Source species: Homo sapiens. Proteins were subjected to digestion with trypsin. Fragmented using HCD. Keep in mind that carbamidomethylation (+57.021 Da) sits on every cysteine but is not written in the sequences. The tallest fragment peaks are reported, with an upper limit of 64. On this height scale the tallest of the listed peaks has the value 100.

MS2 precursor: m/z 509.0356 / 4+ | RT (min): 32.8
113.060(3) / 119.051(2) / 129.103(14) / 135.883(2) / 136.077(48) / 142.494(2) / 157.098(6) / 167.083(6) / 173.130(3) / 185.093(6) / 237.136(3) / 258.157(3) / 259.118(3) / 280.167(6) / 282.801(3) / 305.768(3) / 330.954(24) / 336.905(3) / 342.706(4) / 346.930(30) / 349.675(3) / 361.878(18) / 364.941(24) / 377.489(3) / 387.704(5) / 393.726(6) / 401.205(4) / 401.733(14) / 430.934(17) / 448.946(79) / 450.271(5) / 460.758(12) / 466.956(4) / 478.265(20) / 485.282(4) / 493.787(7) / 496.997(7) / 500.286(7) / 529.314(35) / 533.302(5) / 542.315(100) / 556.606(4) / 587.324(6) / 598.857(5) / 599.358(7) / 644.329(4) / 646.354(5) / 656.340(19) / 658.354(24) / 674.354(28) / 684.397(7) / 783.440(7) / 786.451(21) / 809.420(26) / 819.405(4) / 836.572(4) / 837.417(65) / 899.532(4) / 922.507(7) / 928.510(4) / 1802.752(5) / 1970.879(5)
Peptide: TRLESSYLPSIKEPERK
Confidence in the match: 0.99
Other possibilities: -
Elemental formula: C89H149N25O29 | Protein match: Deuterosome assembly protein 1 (DEUP1, Q05D60) | Species: Homo sapiens | Measured neutral mass: 2032.113 Da
Annotation:
y1-H2O: 129.103
Y immonium: 136.077
internal PS-CO: 157.098
internal PS-H2O: 167.083
internal PS: 185.093
b2: 258.157
y9³⁺: 361.878
y6²⁺: 393.726
y7²⁺: 450.271
y8-NH3²⁺: 485.282
y8²⁺: 493.787
b4: 500.286
y4: 529.314
y9-H2O²⁺: 533.302
y9²⁺: 542.315
b5: 587.324
y10²⁺: 598.857
y10²⁺ iso1: 599.358
a6: 646.354
b6-H2O: 656.340
y5: 658.354
b6: 674.354
y6: 786.451
a7: 809.420
b7-H2O: 819.405
b7: 837.417
y7: 899.532